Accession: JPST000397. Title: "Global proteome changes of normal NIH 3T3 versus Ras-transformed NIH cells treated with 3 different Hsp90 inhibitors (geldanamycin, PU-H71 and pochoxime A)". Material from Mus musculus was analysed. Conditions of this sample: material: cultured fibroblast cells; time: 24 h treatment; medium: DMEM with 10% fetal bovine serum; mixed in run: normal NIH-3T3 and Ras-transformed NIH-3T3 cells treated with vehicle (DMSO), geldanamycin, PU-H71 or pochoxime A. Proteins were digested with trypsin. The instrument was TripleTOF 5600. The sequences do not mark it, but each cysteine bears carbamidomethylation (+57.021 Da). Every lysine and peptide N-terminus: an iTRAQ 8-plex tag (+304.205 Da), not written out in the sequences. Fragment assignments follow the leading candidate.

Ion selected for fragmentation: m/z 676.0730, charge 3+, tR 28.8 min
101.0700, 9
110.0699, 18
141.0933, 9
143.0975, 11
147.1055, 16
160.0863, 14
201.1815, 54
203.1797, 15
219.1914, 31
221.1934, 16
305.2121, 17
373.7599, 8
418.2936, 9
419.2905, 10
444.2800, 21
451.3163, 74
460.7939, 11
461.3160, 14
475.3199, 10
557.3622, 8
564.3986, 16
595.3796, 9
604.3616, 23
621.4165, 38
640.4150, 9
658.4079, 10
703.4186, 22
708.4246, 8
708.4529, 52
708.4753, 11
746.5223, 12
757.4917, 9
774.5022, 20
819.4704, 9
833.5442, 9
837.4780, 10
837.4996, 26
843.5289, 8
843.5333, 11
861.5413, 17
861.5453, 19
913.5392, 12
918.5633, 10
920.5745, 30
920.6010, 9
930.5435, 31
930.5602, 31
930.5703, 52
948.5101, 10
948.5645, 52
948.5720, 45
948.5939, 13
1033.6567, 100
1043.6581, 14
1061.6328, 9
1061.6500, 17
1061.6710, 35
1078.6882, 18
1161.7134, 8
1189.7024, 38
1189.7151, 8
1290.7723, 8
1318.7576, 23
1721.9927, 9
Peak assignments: 451.3163: y1 +K, 564.3986: y2 +L, 621.4165: y3 +G, 708.4529: y4 +S, 837.4996: y5 +E, 461.3160: b1 +R, 774.5022: b4 +LTV, 861.5453: b5 +S, 948.5720: b6 +S, 1061.6710: b7 +L, 1189.7151: b8 +Q, 1318.7576: b9 +E, 557.3622: b2-17, 658.4079: b3-17, 757.4917: b4-17, 843.5333: b5-18, 930.5703: b6-18, 1043.6581: b7-18, 833.5442: a5, 920.5745: a6, 1033.6567: a7, 1161.7134: a8, 101.0700: Q immonium, 305.2121: intact tag
Best candidate: RLTVSSLQESGLK, 99%
Modifications: only the fixed ones | Molecular formula: C74[13C]14H156N24[15N]2O27 | Error: -3.5 ppm | Explained intensity: 49% | Bond coverage: 10 of 12 | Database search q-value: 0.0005 | Source protein: Filamin-A (Flna, Q8BTM8) | Protein's organism: Mus musculus | Residues whose order the peaks leave open: L2-V4